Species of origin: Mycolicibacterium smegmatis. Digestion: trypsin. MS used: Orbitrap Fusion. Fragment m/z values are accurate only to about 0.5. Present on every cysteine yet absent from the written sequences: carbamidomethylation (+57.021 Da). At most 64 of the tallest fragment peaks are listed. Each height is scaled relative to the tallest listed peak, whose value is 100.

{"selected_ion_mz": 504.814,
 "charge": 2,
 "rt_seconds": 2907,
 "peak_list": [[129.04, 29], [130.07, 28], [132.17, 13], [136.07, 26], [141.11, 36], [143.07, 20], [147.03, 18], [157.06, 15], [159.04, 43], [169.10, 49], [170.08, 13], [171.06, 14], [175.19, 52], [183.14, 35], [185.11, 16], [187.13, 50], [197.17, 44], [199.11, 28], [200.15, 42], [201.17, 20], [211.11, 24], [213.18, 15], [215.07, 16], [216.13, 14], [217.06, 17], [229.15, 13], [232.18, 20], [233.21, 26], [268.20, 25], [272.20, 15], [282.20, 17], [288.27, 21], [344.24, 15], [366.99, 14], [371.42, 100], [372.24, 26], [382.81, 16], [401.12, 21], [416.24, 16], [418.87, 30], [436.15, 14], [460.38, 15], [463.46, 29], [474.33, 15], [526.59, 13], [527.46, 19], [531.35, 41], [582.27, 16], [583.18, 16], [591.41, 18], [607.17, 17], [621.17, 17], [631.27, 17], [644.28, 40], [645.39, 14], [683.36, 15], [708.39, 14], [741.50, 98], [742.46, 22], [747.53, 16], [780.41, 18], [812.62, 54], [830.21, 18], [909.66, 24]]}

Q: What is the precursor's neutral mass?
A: 1007.613 Da [(m/z − 1.00728) × 2].

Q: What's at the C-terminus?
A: R = arginine.

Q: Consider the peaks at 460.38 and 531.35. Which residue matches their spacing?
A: Delta = 70.97; match: alanine (A) (residue mass 71.04).

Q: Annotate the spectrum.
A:
- 169.10: a(2)
- 175.19: y(1)
- 197.17: b(2)
- 268.20: b(3)
- 288.27: y(2)
- 371.42: y(7)^2
- 460.38: y(4)
- 531.35: y(5)
- 644.28: y(6)
- 645.39: y(6) iso1
- 741.50: y(7)
- 742.46: y(7) iso1
- 812.62: y(8)
- 909.66: y(9)

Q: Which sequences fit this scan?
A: VPAPLAATLR
Confidence: 0.99

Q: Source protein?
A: GTPase HflX (hflX, A0QVY1), residues 455 to 464.

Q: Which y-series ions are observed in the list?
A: y1, y2, y4, y5, y6, y7, y8 and y9.

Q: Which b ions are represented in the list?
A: b2 and b3.

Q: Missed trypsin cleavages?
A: No, none.